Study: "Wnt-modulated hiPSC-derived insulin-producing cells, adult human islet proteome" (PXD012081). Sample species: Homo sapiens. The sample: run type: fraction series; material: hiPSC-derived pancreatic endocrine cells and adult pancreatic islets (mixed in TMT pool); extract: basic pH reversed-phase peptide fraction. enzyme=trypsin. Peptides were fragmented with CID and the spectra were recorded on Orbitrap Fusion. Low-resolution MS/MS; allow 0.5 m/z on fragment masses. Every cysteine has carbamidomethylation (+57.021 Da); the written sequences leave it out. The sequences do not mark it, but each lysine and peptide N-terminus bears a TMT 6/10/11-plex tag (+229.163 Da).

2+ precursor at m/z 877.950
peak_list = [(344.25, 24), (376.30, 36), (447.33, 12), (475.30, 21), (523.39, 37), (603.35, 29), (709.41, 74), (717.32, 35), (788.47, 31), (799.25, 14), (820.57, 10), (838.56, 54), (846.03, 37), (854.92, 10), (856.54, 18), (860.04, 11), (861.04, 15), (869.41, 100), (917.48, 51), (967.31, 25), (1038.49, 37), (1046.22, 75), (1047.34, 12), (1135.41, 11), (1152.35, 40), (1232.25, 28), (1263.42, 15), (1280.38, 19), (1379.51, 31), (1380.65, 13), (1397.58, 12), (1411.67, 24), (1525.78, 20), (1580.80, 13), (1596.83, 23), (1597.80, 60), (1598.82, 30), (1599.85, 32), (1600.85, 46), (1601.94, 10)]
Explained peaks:
m/z 344.25: b1
m/z 376.30: y1
m/z 447.33: a2
m/z 475.30: b2
m/z 523.39: y2
m/z 603.35: b3
m/z 709.41: y3
m/z 717.32: b4
m/z 788.47: b5
m/z 820.57: y4-H2O
m/z 838.56: y4
m/z 869.41: parent-H2O^2+
m/z 917.48: b6
m/z 967.31: y5
m/z 1038.49: y6
m/z 1046.22: b7
m/z 1047.34: b7 13C
m/z 1135.41: y7-NH3
m/z 1152.35: y7
m/z 1280.38: y8
m/z 1379.51: b9
m/z 1380.65: b9 13C
m/z 1411.67: y9
Proposed peptide: NMQNAEEWFK (99%)
Modifications: only the fixed ones; Elemental formula: C73[13C]8H121N17[15N]2O22S; Bonds covered: 9 of 9; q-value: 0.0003; Protein's organism: Homo sapiens